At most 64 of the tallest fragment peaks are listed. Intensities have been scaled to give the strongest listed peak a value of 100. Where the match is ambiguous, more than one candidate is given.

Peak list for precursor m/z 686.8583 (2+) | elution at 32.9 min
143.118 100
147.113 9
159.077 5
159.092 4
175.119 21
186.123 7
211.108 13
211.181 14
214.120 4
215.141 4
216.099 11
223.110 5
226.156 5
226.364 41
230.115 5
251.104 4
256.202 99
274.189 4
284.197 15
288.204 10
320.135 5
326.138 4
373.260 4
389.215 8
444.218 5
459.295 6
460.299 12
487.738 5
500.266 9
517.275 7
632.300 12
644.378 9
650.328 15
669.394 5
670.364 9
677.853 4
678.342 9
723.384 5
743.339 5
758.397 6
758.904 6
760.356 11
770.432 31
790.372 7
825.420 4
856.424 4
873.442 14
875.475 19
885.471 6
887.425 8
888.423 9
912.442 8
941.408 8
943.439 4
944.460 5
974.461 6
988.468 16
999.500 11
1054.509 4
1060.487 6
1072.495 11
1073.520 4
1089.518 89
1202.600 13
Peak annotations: {"a1+": 143.118, "y1+": 147.113, "int. IT": 215.141, "a2+": 256.202, "b2+": 284.197, "y3+": 389.215, "b4+": 500.266, "y4+": 517.275, "y5+": 632.300, "p-H2O++": 677.853, "p-NH3++": 678.342, "y6-NH3+": 743.339, "y6+": 760.356, "y7+": 873.442, "y8+": 988.468, "y9-NH3+": 1072.495, "y9+": 1089.518, "y10+": 1202.600}
Potential peptides:
1. (cam)-LITDLQDQNQK, probability 80%
2. anything else, probability 20%
Observed mass: 1371.702 Da

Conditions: Origin (species): Homo sapiens. The sample: strain: MCF7; material: cells; extract: pan-14-3-3 immunoprecipitation. Peptides were generated by digestion with trypsin. Recorded with HCD fragmentation (instrument: Orbitrap Exploris 480).